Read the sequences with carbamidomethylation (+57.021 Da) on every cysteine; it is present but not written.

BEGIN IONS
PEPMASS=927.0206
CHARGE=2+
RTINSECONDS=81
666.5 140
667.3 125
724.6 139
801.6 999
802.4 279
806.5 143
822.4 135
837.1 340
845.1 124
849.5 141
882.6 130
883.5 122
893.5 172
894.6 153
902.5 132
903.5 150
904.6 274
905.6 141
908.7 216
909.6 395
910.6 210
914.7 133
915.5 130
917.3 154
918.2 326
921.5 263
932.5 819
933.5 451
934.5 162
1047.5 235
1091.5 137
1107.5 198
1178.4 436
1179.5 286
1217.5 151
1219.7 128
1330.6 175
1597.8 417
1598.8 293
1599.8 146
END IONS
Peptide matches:
1) VRPGILAVDALNLMQSR, 90%
Modified residues: none; Chemical formula: C80H141N25O23S; Error: -4.7 ppm; Share of listed intensity explained: 40%; Backbone bonds with an ion: 6 of 16; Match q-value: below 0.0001; Measured neutral mass: 1852.027 Da
Peak annotations:
mz,ion
806.5,b8
893.5,a9
903.5,b9-H2O
915.5,y8-NH3
918.2,prec-H2O++
921.5,b9
932.5,y8
933.5,y8 M+1
1047.5,y9
1217.5,y11
1219.7,b12
1330.6,y12
1597.8,y15
1598.8,y15 M+1

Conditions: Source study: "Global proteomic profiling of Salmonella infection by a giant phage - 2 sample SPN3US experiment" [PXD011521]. Digest: trypsin. Recorded on LTQ Orbitrap Velos. Expect fragment mass errors of up to 0.5 m/z.